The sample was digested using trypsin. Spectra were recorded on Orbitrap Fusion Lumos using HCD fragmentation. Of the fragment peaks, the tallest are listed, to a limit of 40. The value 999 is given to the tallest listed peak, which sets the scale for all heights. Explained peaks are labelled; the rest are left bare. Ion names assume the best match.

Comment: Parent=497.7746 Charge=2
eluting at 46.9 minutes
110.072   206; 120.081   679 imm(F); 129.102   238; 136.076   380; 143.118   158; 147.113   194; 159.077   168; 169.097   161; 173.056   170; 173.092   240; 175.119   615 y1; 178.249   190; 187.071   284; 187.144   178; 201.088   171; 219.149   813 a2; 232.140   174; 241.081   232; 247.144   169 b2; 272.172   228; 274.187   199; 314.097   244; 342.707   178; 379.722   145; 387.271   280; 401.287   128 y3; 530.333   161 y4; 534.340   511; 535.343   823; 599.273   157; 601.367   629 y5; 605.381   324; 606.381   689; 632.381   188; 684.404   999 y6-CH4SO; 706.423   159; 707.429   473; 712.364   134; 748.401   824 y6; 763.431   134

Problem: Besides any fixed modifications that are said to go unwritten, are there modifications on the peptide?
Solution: Yes; oxidation on M3.

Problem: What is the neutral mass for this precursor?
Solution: Result 993.535 Da; calc: (m/z − 1.00728) × 2.

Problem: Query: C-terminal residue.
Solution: Arginine, symbol R.

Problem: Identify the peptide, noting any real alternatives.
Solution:
- FVM(+15.99)AELIR (0.99)
Probable co-eluting peptide: DGNTAFLVR (2+, m/z 496.76): 173.056 b2, 274.187 y2, 387.271 y3, 534.340 y4, 605.381 y5, 706.423 y6